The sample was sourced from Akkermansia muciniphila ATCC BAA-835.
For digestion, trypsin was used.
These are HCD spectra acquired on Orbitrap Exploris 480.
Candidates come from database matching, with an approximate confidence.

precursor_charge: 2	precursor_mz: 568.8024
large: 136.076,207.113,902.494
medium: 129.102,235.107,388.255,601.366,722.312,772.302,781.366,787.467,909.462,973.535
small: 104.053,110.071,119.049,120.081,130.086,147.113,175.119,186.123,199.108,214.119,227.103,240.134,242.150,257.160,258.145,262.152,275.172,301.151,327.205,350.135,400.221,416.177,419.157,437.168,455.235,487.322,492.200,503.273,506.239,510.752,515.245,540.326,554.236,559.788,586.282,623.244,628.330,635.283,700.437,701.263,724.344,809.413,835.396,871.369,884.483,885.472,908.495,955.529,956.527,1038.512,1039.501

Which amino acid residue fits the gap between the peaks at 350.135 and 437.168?
The step is 87.033; serine (S) has residue mass 87.032 and matches it.

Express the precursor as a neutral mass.
Using (m/z − 1.00728) × 2, the mass is 1135.590 Da.

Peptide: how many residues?
Residues: 10.

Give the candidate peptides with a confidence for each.
YADSVNVLQK (prob. 99%)

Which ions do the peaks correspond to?
129.102 is y1-H2O | 130.086 is y1-NH3 | 136.076 is Y immonium | 147.113 is y1 | 186.123 is int. VN-CO | 207.113 is a2 | 214.119 is int. VN | 235.107 is b2 | 242.150 is int. LQ | 257.160 is y2-H2O | 258.145 is y2-NH3 | 275.172 is y2 | 301.151 is int. SVN | 327.205 is int. NVL | 350.135 is b3 | 388.255 is y3 | 400.221 is int. SVNV | 416.177 is int. DSVN | 419.157 is b4-H2O | 437.168 is b4 | 487.322 is y4 | 601.366 is y5 | 700.437 is y6 | 787.467 is y7 | 884.483 is y8-H2O | 885.472 is y8-NH3 | 902.494 is y8 | 955.529 is y9-H2O | 956.527 is y9-H2O M+1 | 973.535 is y9
Probable second peptide in the scan: HGSMSGSGAVIVMDDSR/3 at m/z 569.26, with 175.119 is y1 | 262.152 is y2 | 623.244 is y5 | 701.263 is b8 | 722.312 is y6 | 772.302 is b9 | 835.396 is y7 | 871.369 is b10